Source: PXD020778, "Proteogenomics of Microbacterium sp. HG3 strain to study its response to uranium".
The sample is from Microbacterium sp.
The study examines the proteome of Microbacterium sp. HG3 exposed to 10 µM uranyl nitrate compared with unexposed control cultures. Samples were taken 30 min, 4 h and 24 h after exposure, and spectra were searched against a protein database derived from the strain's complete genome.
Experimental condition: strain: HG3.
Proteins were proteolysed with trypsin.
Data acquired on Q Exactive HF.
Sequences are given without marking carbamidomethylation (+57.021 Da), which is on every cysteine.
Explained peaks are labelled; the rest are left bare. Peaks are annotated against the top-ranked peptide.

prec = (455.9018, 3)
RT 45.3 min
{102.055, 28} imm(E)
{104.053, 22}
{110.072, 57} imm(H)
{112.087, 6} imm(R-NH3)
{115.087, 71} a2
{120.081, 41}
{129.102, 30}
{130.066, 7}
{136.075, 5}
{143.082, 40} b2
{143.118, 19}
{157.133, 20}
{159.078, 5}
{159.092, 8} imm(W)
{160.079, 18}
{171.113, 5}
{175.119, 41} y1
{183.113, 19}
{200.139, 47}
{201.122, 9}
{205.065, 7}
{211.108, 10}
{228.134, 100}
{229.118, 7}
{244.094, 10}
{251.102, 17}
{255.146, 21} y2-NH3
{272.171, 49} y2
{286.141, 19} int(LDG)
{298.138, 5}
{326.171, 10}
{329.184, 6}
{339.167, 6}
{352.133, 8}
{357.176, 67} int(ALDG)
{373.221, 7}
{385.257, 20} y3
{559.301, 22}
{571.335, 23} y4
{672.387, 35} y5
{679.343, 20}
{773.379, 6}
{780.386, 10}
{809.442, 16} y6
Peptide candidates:
- AALDGEHTWLPR | 50%
- AALDGEHTWIPR | 50%
The sequence fits with Ile and with Leu.
Observed mass: 1364.684 Da